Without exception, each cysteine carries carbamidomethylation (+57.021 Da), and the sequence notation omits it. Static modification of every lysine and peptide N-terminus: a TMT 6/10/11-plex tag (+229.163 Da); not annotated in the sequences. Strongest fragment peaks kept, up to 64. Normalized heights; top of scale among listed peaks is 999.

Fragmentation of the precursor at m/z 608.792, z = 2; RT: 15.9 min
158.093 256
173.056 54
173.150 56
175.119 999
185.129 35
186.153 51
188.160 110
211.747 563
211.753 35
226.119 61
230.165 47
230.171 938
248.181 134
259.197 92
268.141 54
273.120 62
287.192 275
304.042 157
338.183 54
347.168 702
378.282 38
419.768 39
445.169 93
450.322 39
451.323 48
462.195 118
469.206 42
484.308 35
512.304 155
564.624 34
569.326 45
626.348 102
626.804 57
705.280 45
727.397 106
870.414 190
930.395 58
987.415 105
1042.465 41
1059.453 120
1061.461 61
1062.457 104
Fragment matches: 175.12 (y1); 230.17 (whole tag); 347.17 (y3); 287.19 (b1); 158.09 (y1-17); 870.41 (b7); 512.30 (b3); 462.20 (y4); 626.35 (b5); 445.17 (y4-17); 259.20 (a1); 273.12 (y2-17); 226.12 (int PQ); 930.40 (y9); 173.06 (int DG); 705.28 (y7); 569.33 (b4); 469.21 (int PQGGE); 1042.47 (b9); 484.31 (a3)
Leading candidate: GPQGGEDGDR, 0.99
Cleavages seen: 7 of 9; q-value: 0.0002; Source protein: Corrinoid adenosyltransferase MMAB (Mmab, Q9D273); Position in protein: 30-39; Protein's organism: Mus musculus; Neutral mass: 1215.569 Da

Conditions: Sample origin: Mus musculus. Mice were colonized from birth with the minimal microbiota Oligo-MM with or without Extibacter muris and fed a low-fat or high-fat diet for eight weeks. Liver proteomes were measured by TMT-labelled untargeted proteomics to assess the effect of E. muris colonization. Recorded for this sample: material: liver. Peptides were produced with trypsin as the protease. The data come from Q Exactive HF.